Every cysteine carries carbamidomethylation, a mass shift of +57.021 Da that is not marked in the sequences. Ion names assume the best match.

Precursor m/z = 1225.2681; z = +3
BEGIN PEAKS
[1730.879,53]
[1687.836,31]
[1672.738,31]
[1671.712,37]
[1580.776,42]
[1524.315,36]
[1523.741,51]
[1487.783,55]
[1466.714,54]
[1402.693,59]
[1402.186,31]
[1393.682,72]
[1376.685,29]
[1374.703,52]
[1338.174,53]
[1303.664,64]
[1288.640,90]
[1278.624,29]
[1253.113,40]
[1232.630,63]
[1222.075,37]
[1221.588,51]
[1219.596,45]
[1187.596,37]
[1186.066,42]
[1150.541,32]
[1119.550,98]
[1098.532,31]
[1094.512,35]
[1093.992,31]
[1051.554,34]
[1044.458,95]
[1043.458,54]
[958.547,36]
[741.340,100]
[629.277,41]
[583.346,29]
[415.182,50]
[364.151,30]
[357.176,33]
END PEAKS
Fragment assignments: 1119.55 = y10+, 1232.63 = y11+, 1303.66 = y12+, 1374.70 = y13+, 1487.78 = y14+, 1730.88 = y17+, 1253.11 = y24++, 1288.64 = y25++, 1338.17 = y26++, 1402.19 = y27++, 1466.71 = y28++, 1580.78 = y30++, 1687.84 = y32++, 415.18 = b4+, 629.28 = b6+, 1098.53 = b10+, 1093.99 = b21++, 1150.54 = b22++, 1186.07 = b23++, 1221.59 = b24++, 1187.60 = y23-NH3++, 1393.68 = y27-NH3++, 1219.60 = p-NH3+++, 357.18 = EQV internal, 1402.69 = y27++ isotope
Suggested sequence: LADDVDLEQVANETHGHVGADLAALCSEAALQ(deam)AIR - 90%
Theoretical neutral mass: 3672.7690 Da | Precursor mass error: +3.7 ppm | Explained intensity: 65% | Cleavages seen: 15 of 34 | Source protein: Transitional endoplasmic reticulum ATPase (VCP, P55072) | Location: 390-424 | Observed mass: 3672.782 Da

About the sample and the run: The sample was sourced from Homo sapiens. Experimental condition: strain: NB4; material: cells; medium: RPMI-1640; method: label-free nanoLC-MS/MS, Q Exactive, Top10 HCD. The protein sample was treated with trypsin for digestion. Fragmentation: HCD.